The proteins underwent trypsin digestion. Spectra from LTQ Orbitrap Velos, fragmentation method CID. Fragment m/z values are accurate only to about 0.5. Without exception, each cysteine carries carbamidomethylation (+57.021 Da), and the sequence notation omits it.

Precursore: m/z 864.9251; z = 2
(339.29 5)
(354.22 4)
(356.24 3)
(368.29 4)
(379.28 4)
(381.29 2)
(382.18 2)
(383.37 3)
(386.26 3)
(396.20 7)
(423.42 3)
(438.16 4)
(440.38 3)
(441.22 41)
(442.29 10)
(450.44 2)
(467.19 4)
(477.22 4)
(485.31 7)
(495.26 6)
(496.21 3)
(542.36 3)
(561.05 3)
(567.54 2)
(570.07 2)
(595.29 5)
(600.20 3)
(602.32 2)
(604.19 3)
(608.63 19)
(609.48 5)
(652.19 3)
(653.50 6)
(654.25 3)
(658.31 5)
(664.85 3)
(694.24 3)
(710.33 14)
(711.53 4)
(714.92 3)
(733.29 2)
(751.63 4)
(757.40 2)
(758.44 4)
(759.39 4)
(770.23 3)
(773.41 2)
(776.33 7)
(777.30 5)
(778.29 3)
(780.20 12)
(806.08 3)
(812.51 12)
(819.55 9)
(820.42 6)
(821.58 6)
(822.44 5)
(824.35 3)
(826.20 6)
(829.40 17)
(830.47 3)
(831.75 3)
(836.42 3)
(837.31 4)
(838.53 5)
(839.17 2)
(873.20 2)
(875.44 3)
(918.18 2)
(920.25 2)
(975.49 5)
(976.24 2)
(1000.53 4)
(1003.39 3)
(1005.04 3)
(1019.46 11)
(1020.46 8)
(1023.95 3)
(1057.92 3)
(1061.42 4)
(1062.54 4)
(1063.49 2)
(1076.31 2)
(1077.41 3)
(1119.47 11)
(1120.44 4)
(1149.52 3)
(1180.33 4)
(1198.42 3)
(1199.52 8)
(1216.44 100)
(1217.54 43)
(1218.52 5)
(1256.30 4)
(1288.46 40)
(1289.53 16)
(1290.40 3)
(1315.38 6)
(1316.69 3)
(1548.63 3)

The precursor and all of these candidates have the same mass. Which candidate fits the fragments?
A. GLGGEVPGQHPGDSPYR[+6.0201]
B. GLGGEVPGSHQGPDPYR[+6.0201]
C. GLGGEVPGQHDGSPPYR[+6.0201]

Option B, GLGGEVPGSHQGPDPYR[+6.0201]. Matches among the b and y ions: 13 for A, 18 for B and 13 for C.

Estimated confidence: near certain, 99%
Fragment annotation:
386.26: a5
396.20: b5-H2O
441.22: y3
442.29: y3+i
485.31: a6
495.26: b6-H2O
608.63: y11(2+)
710.33: y6
780.20: y15(2+)
838.53: y7
975.49: y8
1019.46: b11
1020.46: b11+i
1119.47: y10
1120.44: y10+i
1199.52: y11-NH3
1216.44: y11
1217.54: y11+i
1288.46: b14
1289.53: b14+i
1548.63: b16